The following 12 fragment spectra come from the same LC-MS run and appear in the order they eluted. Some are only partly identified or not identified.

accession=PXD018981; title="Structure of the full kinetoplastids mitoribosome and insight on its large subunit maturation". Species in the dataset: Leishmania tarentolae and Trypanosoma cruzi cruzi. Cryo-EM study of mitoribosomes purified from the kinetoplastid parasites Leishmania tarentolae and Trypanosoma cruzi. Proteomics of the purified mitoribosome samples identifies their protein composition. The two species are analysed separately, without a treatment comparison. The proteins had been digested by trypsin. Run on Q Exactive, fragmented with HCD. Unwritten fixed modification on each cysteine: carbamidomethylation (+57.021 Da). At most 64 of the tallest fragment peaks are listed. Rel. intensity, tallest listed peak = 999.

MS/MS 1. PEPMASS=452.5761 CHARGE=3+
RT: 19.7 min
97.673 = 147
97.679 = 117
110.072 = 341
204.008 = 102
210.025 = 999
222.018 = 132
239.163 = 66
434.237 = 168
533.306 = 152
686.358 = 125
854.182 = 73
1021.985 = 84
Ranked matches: {"GVNRTSAHVTTGR": 0.90}
Organism: Leishmania tarentolae | Neutral mass: 1354.706 Da
Fragment ions:
97.673 = 147 (unknown)
97.679 = 117 (unknown)
110.072 = 341 (imm H)
204.008 = 102 (unknown)
210.025 = 999 (unknown)
222.018 = 132 (unknown)
239.163 = 66 (unknown)
434.237 = 168 (y4)
533.306 = 152 (y5)
686.358 = 125 (b7)
854.182 = 73 (unknown)
1021.985 = 84 (unknown)

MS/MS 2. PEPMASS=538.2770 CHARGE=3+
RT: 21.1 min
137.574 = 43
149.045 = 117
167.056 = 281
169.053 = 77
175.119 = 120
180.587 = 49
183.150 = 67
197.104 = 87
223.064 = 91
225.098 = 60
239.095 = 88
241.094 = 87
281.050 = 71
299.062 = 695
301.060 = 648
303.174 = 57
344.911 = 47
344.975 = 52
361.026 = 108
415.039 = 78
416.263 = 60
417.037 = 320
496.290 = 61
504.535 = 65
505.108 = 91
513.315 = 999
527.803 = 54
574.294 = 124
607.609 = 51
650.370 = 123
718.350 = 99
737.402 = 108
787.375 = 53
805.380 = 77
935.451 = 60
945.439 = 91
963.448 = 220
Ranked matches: {"RATSSASGSASHPLQR": 0.99}
Organism: Leishmania tarentolae | Neutral mass: 1611.809 Da
Fragment ions:
137.574 = 43 (unknown)
149.045 = 117 (unknown)
167.056 = 281 (unknown)
169.053 = 77 (unknown)
175.119 = 120 (y1)
180.587 = 49 (unknown)
183.150 = 67 (unknown)
197.104 = 87 (int(SH-CO))
223.064 = 91 (unknown)
225.098 = 60 (int(SH))
239.095 = 88 (unknown)
241.094 = 87 (unknown)
281.050 = 71 (unknown)
299.062 = 695 (unknown)
301.060 = 648 (unknown)
303.174 = 57 (y2)
344.911 = 47 (unknown)
344.975 = 52 (unknown)
361.026 = 108 (unknown)
415.039 = 78 (unknown)
416.263 = 60 (y3)
417.037 = 320 (unknown)
496.290 = 61 (y4-NH3)
504.535 = 65 (unknown)
505.108 = 91 (unknown)
513.315 = 999 (y4)
527.803 = 54 (unknown)
574.294 = 124 (b6)
607.609 = 51 (unknown)
650.370 = 123 (y5)
718.350 = 99 (b8)
737.402 = 108 (y6)
787.375 = 53 (b9-H2O)
805.380 = 77 (b9)
935.451 = 60 (a11)
945.439 = 91 (b11-H2O)
963.448 = 220 (b11)

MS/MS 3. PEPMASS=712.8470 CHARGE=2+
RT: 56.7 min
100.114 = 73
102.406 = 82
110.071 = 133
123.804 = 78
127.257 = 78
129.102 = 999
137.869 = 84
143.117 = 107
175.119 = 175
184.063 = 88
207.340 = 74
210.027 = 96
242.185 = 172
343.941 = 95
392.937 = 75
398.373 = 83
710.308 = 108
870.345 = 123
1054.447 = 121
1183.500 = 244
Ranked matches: {"LKEAICDTMTSR": 0.90}
Organism: Leishmania tarentolae | Neutral mass: 1423.679 Da
Fragment ions:
100.114 = 73 (unknown)
102.406 = 82 (unknown)
110.071 = 133 (unknown)
123.804 = 78 (unknown)
127.257 = 78 (unknown)
129.102 = 999 (unknown)
137.869 = 84 (unknown)
143.117 = 107 (unknown)
175.119 = 175 (y1)
184.063 = 88 (unknown)
207.340 = 74 (unknown)
210.027 = 96 (unknown)
242.185 = 172 (b2)
343.941 = 95 (unknown)
392.937 = 75 (unknown)
398.373 = 83 (unknown)
710.308 = 108 (y6)
870.345 = 123 (y7)
1054.447 = 121 (y9)
1183.500 = 244 (y10)

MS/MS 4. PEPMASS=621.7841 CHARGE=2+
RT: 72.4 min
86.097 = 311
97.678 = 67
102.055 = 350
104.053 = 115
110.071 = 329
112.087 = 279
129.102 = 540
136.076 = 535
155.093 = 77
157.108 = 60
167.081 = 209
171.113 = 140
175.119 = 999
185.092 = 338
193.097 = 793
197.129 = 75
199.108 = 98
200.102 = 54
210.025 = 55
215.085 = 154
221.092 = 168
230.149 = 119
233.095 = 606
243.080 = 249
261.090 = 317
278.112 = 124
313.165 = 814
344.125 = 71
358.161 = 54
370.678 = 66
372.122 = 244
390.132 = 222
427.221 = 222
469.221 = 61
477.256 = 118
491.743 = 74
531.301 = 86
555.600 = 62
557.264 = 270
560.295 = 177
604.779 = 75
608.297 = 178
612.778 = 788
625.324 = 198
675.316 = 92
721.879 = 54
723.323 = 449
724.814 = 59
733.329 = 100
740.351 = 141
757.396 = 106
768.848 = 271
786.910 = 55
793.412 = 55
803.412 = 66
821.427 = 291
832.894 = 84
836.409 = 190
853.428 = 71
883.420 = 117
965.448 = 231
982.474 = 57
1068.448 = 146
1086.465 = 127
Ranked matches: {"EMEIDMYRR": 0.99}
Organism: Leishmania tarentolae | Neutral mass: 1241.554 Da
Fragment ions:
86.097 = 311 (imm L/I)
97.678 = 67 (unknown)
102.055 = 350 (a1)
104.053 = 115 (imm M)
110.071 = 329 (unknown)
112.087 = 279 (imm R-NH3)
129.102 = 540 (unknown)
136.076 = 535 (imm Y)
155.093 = 77 (unknown)
157.108 = 60 (y1-H2O)
167.081 = 209 (unknown)
171.113 = 140 (unknown)
175.119 = 999 (y1)
185.092 = 338 (unknown)
193.097 = 793 (unknown)
197.129 = 75 (unknown)
199.108 = 98 (unknown)
200.102 = 54 (unknown)
210.025 = 55 (unknown)
215.085 = 154 (unknown)
221.092 = 168 (unknown)
230.149 = 119 (unknown)
233.095 = 606 (a2)
243.080 = 249 (b2-H2O)
261.090 = 317 (b2)
278.112 = 124 (unknown)
313.165 = 814 (y4^2)
344.125 = 71 (unknown)
358.161 = 54 (int(EID))
370.678 = 66 (y5^2)
372.122 = 244 (b3-H2O)
390.132 = 222 (b3)
427.221 = 222 (y6^2)
469.221 = 61 (unknown)
477.256 = 118 (y3-NH3)
491.743 = 74 (y7^2)
531.301 = 86 (unknown)
555.600 = 62 (unknown)
557.264 = 270 (y8^2)
560.295 = 177 (unknown)
604.779 = 75 (unknown)
608.297 = 178 (y4-NH3)
612.778 = 788 (precursor-H2O^2)
625.324 = 198 (y4)
675.316 = 92 (unknown)
721.879 = 54 (unknown)
723.323 = 449 (y5-NH3)
724.814 = 59 (unknown)
733.329 = 100 (unknown)
740.351 = 141 (y5)
757.396 = 106 (unknown)
768.848 = 271 (unknown)
786.910 = 55 (unknown)
793.412 = 55 (unknown)
803.412 = 66 (unknown)
821.427 = 291 (unknown)
832.894 = 84 (unknown)
836.409 = 190 (y6-NH3)
853.428 = 71 (y6)
883.420 = 117 (unknown)
965.448 = 231 (y7-NH3)
982.474 = 57 (y7)
1068.448 = 146 (b8)
1086.465 = 127 (unknown)

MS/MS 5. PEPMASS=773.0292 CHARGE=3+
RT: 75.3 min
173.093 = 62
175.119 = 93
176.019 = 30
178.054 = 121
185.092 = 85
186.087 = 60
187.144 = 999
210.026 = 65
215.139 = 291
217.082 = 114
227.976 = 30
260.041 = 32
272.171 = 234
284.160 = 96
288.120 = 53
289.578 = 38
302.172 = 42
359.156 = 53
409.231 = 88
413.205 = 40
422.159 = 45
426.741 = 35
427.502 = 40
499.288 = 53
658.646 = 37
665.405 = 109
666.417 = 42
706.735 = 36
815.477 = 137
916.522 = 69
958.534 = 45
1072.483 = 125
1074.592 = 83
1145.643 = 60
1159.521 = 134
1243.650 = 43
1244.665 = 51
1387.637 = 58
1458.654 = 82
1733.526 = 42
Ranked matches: {"TLSEANATAADISGSEM(+15.99)SGVHPR": 0.90}
Organism: Leishmania tarentolae | Neutral mass: 2316.066 Da
Fragment ions:
173.093 = 62 (int(AT))
175.119 = 93 (y1)
176.019 = 30 (unknown)
178.054 = 121 (unknown)
185.092 = 85 (unknown)
186.087 = 60 (int(AN))
187.144 = 999 (a2)
210.026 = 65 (unknown)
215.139 = 291 (b2)
217.082 = 114 (int(SE))
227.976 = 30 (unknown)
260.041 = 32 (unknown)
272.171 = 234 (y2)
284.160 = 96 (b3-H2O)
288.120 = 53 (int(SEA))
289.578 = 38 (unknown)
302.172 = 42 (b3)
359.156 = 53 (int(TAAD))
409.231 = 88 (y3)
413.205 = 40 (b4-H2O)
422.159 = 45 (unknown)
426.741 = 35 (unknown)
427.502 = 40 (unknown)
499.288 = 53 (unknown)
658.646 = 37 (unknown)
665.405 = 109 (unknown)
666.417 = 42 (unknown)
706.735 = 36 (unknown)
815.477 = 137 (unknown)
916.522 = 69 (unknown)
958.534 = 45 (unknown)
1072.483 = 125 (y10)
1074.592 = 83 (unknown)
1145.643 = 60 (unknown)
1159.521 = 134 (y11)
1243.650 = 43 (unknown)
1244.665 = 51 (unknown)
1387.637 = 58 (y13)
1458.654 = 82 (y14)
1733.526 = 42 (unknown)

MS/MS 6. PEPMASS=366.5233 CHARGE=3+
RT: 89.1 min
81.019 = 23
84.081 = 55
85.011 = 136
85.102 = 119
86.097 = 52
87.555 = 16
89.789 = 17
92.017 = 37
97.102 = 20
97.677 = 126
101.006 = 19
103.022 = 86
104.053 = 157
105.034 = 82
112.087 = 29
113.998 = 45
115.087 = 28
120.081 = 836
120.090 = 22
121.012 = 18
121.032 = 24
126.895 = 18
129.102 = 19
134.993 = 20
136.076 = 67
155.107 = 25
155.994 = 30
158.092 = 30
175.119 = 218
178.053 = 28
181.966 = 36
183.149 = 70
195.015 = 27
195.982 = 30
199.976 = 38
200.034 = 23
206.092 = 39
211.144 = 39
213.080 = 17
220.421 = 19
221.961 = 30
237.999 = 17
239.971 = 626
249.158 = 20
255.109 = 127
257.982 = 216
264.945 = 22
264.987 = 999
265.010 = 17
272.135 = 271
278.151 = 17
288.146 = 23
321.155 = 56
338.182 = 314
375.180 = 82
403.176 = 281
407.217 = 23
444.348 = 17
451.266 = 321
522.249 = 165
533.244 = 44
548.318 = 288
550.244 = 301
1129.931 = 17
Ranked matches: {"DRMFPLYR": 0.99}
Organism: Leishmania tarentolae | Neutral mass: 1096.548 Da
Fragment ions:
81.019 = 23 (unknown)
84.081 = 55 (unknown)
85.011 = 136 (unknown)
85.102 = 119 (unknown)
86.097 = 52 (imm L/I)
87.555 = 16 (unknown)
89.789 = 17 (unknown)
92.017 = 37 (unknown)
97.102 = 20 (unknown)
97.677 = 126 (unknown)
101.006 = 19 (unknown)
103.022 = 86 (unknown)
104.053 = 157 (imm M)
105.034 = 82 (unknown)
112.087 = 29 (imm R-NH3)
113.998 = 45 (unknown)
115.087 = 28 (unknown)
120.081 = 836 (imm F)
120.090 = 22 (unknown)
121.012 = 18 (unknown)
121.032 = 24 (unknown)
126.895 = 18 (unknown)
129.102 = 19 (unknown)
134.993 = 20 (unknown)
136.076 = 67 (imm Y)
155.107 = 25 (unknown)
155.994 = 30 (unknown)
158.092 = 30 (y1-NH3)
175.119 = 218 (y1)
178.053 = 28 (unknown)
181.966 = 36 (unknown)
183.149 = 70 (int(PL-CO))
195.015 = 27 (unknown)
195.982 = 30 (unknown)
199.976 = 38 (unknown)
200.034 = 23 (unknown)
206.092 = 39 (unknown)
211.144 = 39 (int(PL))
213.080 = 17 (unknown)
220.421 = 19 (unknown)
221.961 = 30 (unknown)
237.999 = 17 (unknown)
239.971 = 626 (unknown)
249.158 = 20 (unknown)
255.109 = 127 (b2-NH3)
257.982 = 216 (unknown)
264.945 = 22 (unknown)
264.987 = 999 (unknown)
265.010 = 17 (unknown)
272.135 = 271 (b2)
278.151 = 17 (unknown)
288.146 = 23 (unknown)
321.155 = 56 (y2-NH3)
338.182 = 314 (y2)
375.180 = 82 (a3)
403.176 = 281 (b3)
407.217 = 23 (unknown)
444.348 = 17 (unknown)
451.266 = 321 (y3)
522.249 = 165 (a4)
533.244 = 44 (unknown)
548.318 = 288 (y4)
550.244 = 301 (b4)
1129.931 = 17 (unknown)

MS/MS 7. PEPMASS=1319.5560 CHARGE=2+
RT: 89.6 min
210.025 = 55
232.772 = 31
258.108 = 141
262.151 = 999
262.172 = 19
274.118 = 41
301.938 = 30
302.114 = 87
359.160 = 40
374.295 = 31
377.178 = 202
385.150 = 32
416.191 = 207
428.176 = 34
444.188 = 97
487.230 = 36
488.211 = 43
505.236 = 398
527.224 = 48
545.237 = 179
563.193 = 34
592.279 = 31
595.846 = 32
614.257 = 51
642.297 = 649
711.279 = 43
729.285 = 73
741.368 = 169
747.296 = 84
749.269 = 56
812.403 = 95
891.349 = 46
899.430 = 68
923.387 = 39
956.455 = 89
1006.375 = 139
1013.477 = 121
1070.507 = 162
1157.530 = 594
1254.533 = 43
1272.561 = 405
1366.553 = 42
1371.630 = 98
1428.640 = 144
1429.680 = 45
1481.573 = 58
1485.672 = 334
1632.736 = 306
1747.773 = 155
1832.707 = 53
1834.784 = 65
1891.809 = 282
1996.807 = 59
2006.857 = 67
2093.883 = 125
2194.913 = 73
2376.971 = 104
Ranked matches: {"AADWTSDGSDFGGVDSGGGSAVHQDSR": 0.99}
Organism: Leishmania tarentolae | Neutral mass: 2637.097 Da
Fragment ions:
210.025 = 55 (unknown)
232.772 = 31 (unknown)
258.108 = 141 (b3)
262.151 = 999 (y2)
262.172 = 19 (unknown)
274.118 = 41 (int(DW-CO))
301.938 = 30 (unknown)
302.114 = 87 (int(DW))
359.160 = 40 (unknown)
374.295 = 31 (unknown)
377.178 = 202 (y3)
385.150 = 32 (unknown)
416.191 = 207 (a4)
428.176 = 34 (unknown)
444.188 = 97 (b4)
487.230 = 36 (y4-H2O)
488.211 = 43 (y4-NH3)
505.236 = 398 (y4)
527.224 = 48 (b5-H2O)
545.237 = 179 (b5)
563.193 = 34 (unknown)
592.279 = 31 (unknown)
595.846 = 32 (unknown)
614.257 = 51 (b6-H2O)
642.297 = 649 (y5)
711.279 = 43 (unknown)
729.285 = 73 (b7-H2O)
741.368 = 169 (y6)
747.296 = 84 (b7)
749.269 = 56 (unknown)
812.403 = 95 (y7)
891.349 = 46 (b9)
899.430 = 68 (y8)
923.387 = 39 (unknown)
956.455 = 89 (y9)
1006.375 = 139 (b10)
1013.477 = 121 (y10)
1070.507 = 162 (y11)
1157.530 = 594 (y12)
1254.533 = 43 (y13-H2O)
1272.561 = 405 (y13)
1366.553 = 42 (b14)
1371.630 = 98 (y14)
1428.640 = 144 (y15)
1429.680 = 45 (unknown)
1481.573 = 58 (b15)
1485.672 = 334 (y16)
1632.736 = 306 (y17)
1747.773 = 155 (y18)
1832.707 = 53 (unknown)
1834.784 = 65 (y19)
1891.809 = 282 (y20)
1996.807 = 59 (b22)
2006.857 = 67 (y21)
2093.883 = 125 (y22)
2194.913 = 73 (y23)
2376.971 = 104 (b25)

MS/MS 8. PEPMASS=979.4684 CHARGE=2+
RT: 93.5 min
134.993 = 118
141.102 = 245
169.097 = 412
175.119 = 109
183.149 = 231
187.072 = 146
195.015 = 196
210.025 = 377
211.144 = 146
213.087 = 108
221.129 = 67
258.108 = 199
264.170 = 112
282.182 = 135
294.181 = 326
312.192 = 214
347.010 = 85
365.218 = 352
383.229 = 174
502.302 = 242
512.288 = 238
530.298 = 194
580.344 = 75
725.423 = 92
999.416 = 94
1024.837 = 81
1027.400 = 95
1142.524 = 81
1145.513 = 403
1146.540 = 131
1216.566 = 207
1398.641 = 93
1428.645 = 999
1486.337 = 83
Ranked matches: {"APITFPDAPEYTNEAGHK": 0.90}
Organism: Leishmania tarentolae | Neutral mass: 1956.922 Da
Fragment ions:
134.993 = 118 (unknown)
141.102 = 245 (a2)
169.097 = 412 (b2)
175.119 = 109 (unknown)
183.149 = 231 (int(PI-CO))
187.072 = 146 (int(DA))
195.015 = 196 (unknown)
210.025 = 377 (unknown)
211.144 = 146 (int(PI))
213.087 = 108 (int(PD))
221.129 = 67 (unknown)
258.108 = 199 (int(EAG))
264.170 = 112 (b3-H2O)
282.182 = 135 (b3)
294.181 = 326 (int(PIT-H2O))
312.192 = 214 (int(PIT))
347.010 = 85 (unknown)
365.218 = 352 (b4-H2O)
383.229 = 174 (b4)
502.302 = 242 (a5)
512.288 = 238 (b5-H2O)
530.298 = 194 (b5)
580.344 = 75 (unknown)
725.423 = 92 (unknown)
999.416 = 94 (unknown)
1024.837 = 81 (unknown)
1027.400 = 95 (unknown)
1142.524 = 81 (unknown)
1145.513 = 403 (unknown)
1146.540 = 131 (unknown)
1216.566 = 207 (y11)
1398.641 = 93 (unknown)
1428.645 = 999 (y13)
1486.337 = 83 (unknown)

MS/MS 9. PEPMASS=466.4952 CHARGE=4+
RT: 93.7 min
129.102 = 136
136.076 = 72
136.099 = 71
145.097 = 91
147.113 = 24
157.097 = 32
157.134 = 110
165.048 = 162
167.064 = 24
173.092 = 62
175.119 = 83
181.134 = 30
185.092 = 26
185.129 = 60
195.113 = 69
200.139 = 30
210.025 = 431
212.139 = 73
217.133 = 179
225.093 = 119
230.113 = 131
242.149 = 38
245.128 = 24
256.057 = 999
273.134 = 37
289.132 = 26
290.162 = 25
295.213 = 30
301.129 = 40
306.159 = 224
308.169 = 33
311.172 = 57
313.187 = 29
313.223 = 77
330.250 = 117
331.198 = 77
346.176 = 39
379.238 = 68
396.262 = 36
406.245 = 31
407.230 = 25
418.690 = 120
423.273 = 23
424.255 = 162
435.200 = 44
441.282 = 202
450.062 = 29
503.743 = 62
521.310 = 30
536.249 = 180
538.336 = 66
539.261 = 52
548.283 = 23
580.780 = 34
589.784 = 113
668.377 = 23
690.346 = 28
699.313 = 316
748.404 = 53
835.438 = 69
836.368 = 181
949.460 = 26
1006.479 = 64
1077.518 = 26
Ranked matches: {"KALQPFTAGLHYTEMR": 0.99}
Organism: Leishmania tarentolae | Neutral mass: 1861.952 Da
Fragment ions:
129.102 = 136 (unknown)
136.076 = 72 (imm Y)
136.099 = 71 (unknown)
145.097 = 91 (unknown)
147.113 = 24 (unknown)
157.097 = 32 (unknown)
157.134 = 110 (unknown)
165.048 = 162 (unknown)
167.064 = 24 (unknown)
173.092 = 62 (unknown)
175.119 = 83 (y1)
181.134 = 30 (unknown)
185.092 = 26 (unknown)
185.129 = 60 (unknown)
195.113 = 69 (unknown)
200.139 = 30 (b2)
210.025 = 431 (unknown)
212.139 = 73 (b4-H2O^2)
217.133 = 179 (unknown)
225.093 = 119 (unknown)
230.113 = 131 (int(TAG))
242.149 = 38 (int(AGL))
245.128 = 24 (unknown)
256.057 = 999 (unknown)
273.134 = 37 (unknown)
289.132 = 26 (y2-NH3)
290.162 = 25 (unknown)
295.213 = 30 (b3-H2O)
301.129 = 40 (unknown)
306.159 = 224 (y2)
308.169 = 33 (int(GLH))
311.172 = 57 (unknown)
313.187 = 29 (int(ALQ))
313.223 = 77 (b3)
330.250 = 117 (unknown)
331.198 = 77 (unknown)
346.176 = 39 (int(PFT))
379.238 = 68 (unknown)
396.262 = 36 (unknown)
406.245 = 31 (unknown)
407.230 = 25 (unknown)
418.690 = 120 (y6^2)
423.273 = 23 (b4-H2O)
424.255 = 162 (b4-NH3)
435.200 = 44 (y3)
441.282 = 202 (b4)
450.062 = 29 (unknown)
503.743 = 62 (y8^2)
521.310 = 30 (b5-NH3)
536.249 = 180 (y4)
538.336 = 66 (b5)
539.261 = 52 (y9^2)
548.283 = 23 (unknown)
580.780 = 34 (y10-H2O^2)
589.784 = 113 (y10^2)
668.377 = 23 (b6-NH3)
690.346 = 28 (unknown)
699.313 = 316 (y5)
748.404 = 53 (unknown)
835.438 = 69 (unknown)
836.368 = 181 (y6)
949.460 = 26 (y7)
1006.479 = 64 (y8)
1077.518 = 26 (y9)

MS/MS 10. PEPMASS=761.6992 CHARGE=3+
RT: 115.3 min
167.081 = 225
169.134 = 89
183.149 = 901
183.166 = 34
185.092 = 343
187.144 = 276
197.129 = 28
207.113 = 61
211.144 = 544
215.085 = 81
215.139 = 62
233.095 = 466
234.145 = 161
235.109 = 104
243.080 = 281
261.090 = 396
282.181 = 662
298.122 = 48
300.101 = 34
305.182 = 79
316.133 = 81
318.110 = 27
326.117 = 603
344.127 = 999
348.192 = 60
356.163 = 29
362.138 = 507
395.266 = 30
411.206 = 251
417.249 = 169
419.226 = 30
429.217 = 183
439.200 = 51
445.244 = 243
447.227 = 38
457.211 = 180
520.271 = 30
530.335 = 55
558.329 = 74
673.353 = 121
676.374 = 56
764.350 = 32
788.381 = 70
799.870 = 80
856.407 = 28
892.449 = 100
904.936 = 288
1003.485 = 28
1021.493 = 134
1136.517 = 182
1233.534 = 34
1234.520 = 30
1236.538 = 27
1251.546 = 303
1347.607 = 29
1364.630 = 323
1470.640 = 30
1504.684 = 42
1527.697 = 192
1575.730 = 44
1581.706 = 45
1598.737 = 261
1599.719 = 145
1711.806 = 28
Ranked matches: {"EMTIPIAYLDDESERTNASK": 0.99}
Organism: Leishmania tarentolae | Neutral mass: 2282.076 Da
Fragment ions:
167.081 = 225 (unknown)
169.134 = 89 (unknown)
183.149 = 901 (int(IP-CO))
183.166 = 34 (unknown)
185.092 = 343 (unknown)
187.144 = 276 (int(TI-CO))
197.129 = 28 (int(TI-H2O))
207.113 = 61 (int(AY-CO))
211.144 = 544 (int(IP))
215.085 = 81 (unknown)
215.139 = 62 (int(TI))
233.095 = 466 (a2)
234.145 = 161 (y2)
235.109 = 104 (int(AY))
243.080 = 281 (b2-H2O)
261.090 = 396 (b2)
282.181 = 662 (int(PIA))
298.122 = 48 (unknown)
300.101 = 34 (unknown)
305.182 = 79 (y3)
316.133 = 81 (unknown)
318.110 = 27 (unknown)
326.117 = 603 (unknown)
344.127 = 999 (b3-H2O)
348.192 = 60 (int(IAY))
356.163 = 29 (unknown)
362.138 = 507 (b3)
395.266 = 30 (int(IPIA))
411.206 = 251 (unknown)
417.249 = 169 (unknown)
419.226 = 30 (y4)
429.217 = 183 (unknown)
439.200 = 51 (unknown)
445.244 = 243 (int(PIAY))
447.227 = 38 (unknown)
457.211 = 180 (b4-H2O)
520.271 = 30 (y5)
530.335 = 55 (unknown)
558.329 = 74 (int(PIAYL))
673.353 = 121 (int(PIAYLD))
676.374 = 56 (y6)
764.350 = 32 (y13^2)
788.381 = 70 (unknown)
799.870 = 80 (y14^2)
856.407 = 28 (y15^2)
892.449 = 100 (y8)
904.936 = 288 (y16^2)
1003.485 = 28 (y9-H2O)
1021.493 = 134 (y9)
1136.517 = 182 (y10)
1233.534 = 34 (y11-H2O)
1234.520 = 30 (y11-NH3)
1236.538 = 27 (unknown)
1251.546 = 303 (y11)
1347.607 = 29 (y12-NH3)
1364.630 = 323 (y12)
1470.640 = 30 (unknown)
1504.684 = 42 (unknown)
1527.697 = 192 (y13)
1575.730 = 44 (unknown)
1581.706 = 45 (y14-NH3)
1598.737 = 261 (y14)
1599.719 = 145 (unknown)
1711.806 = 28 (y15)

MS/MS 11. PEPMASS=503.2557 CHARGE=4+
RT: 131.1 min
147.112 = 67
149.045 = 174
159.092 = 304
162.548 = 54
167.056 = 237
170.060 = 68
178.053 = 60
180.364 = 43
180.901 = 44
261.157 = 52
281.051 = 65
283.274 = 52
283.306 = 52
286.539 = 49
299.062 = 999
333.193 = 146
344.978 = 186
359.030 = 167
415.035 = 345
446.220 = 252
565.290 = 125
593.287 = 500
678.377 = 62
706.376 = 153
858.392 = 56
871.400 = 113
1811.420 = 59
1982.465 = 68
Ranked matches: {"RMTGFLTPYRHWMWK": 0.90}
Organism: Leishmania tarentolae | Neutral mass: 2008.994 Da
Fragment ions:
147.112 = 67 (y1)
149.045 = 174 (unknown)
159.092 = 304 (imm W)
162.548 = 54 (unknown)
167.056 = 237 (unknown)
170.060 = 68 (unknown)
178.053 = 60 (unknown)
180.364 = 43 (unknown)
180.901 = 44 (unknown)
261.157 = 52 (unknown)
281.051 = 65 (unknown)
283.274 = 52 (unknown)
283.306 = 52 (unknown)
286.539 = 49 (unknown)
299.062 = 999 (unknown)
333.193 = 146 (y2)
344.978 = 186 (unknown)
359.030 = 167 (unknown)
415.035 = 345 (unknown)
446.220 = 252 (b4)
565.290 = 125 (a5)
593.287 = 500 (b5)
678.377 = 62 (a6)
706.376 = 153 (b6)
858.392 = 56 (unknown)
871.400 = 113 (int(PYRHWM))
1811.420 = 59 (unknown)
1982.465 = 68 (unknown)

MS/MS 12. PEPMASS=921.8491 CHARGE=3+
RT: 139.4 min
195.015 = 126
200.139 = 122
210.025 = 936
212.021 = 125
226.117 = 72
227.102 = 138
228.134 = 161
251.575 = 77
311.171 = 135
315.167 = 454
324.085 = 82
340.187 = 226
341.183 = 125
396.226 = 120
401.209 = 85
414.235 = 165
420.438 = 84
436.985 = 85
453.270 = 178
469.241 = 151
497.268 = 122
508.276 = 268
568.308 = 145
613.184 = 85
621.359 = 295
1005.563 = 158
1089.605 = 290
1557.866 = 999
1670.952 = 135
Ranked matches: {"SVQVTAPAPELLPVGADLFAILREEK": 0.60}
Neutral mass: 2762.525 Da
Fragment ions:
195.015 = 126 (unknown)
200.139 = 122 (int(VQ-CO))
210.025 = 936 (unknown)
212.021 = 125 (unknown)
226.117 = 72 (unknown)
227.102 = 138 (int(PE))
228.134 = 161 (int(VQ))
251.575 = 77 (unknown)
311.171 = 135 (unknown)
315.167 = 454 (b3)
324.085 = 82 (unknown)
340.187 = 226 (int(PEL))
341.183 = 125 (int(TAPA))
396.226 = 120 (b4-H2O)
401.209 = 85 (unknown)
414.235 = 165 (b4)
420.438 = 84 (unknown)
436.985 = 85 (unknown)
453.270 = 178 (int(PELL))
469.241 = 151 (unknown)
497.268 = 122 (b5-H2O)
508.276 = 268 (int(PAPEL))
568.308 = 145 (b6-H2O)
613.184 = 85 (unknown)
621.359 = 295 (int(PAPELL))
1005.563 = 158 (y8)
1089.605 = 290 (y20^2)
1557.866 = 999 (y14)
1670.952 = 135 (y15)